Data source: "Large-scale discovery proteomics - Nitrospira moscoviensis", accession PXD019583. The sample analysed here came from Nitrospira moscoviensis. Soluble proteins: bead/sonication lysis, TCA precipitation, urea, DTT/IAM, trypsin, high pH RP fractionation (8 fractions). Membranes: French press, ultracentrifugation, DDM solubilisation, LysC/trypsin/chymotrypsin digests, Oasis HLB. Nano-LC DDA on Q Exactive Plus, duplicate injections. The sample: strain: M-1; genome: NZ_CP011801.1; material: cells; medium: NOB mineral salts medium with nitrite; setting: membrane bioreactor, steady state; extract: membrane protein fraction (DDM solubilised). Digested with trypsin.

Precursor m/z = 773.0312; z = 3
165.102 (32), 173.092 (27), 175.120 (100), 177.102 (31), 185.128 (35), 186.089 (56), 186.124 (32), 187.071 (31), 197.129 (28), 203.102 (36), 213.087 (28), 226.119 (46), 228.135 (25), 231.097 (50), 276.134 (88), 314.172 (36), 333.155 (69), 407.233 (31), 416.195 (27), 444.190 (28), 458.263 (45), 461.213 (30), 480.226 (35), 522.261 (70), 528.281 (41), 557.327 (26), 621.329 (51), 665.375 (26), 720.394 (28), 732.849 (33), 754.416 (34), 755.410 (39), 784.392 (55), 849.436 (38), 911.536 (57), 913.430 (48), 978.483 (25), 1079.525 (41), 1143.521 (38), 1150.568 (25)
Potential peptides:
  ADKNVNAGFN[Deamidated]AATEEYVDM[Oxidation]IK, 50%
  ADKNVN[Deamidated]AGFNAATEEYVDM[Oxidation]IK, 20%
  ADKNVNAGFNAATEEYVDM[Oxidation]IK isolated at M+1, 15%
From protein: Chaperonin GroEL (groEL, A0A0K2G9S5) | Location: 469-489 | Observed mass: 2316.072 Da
What each peak is under the best match: b2 at 187.071, AGF internal at 276.134, y3 at 407.233, y4-CH4SO at 458.263, y4 at 522.261, b5 at 528.281, y5-CH4SO at 557.327, y5 at 621.329, y6-CH4SO at 720.394, y6 at 784.392, y7-CH4SO at 849.436, y7 at 913.430, y8-CH4SO at 978.483, y9-CH4SO at 1079.525, y9 at 1143.521, y10-CH4SO at 1150.568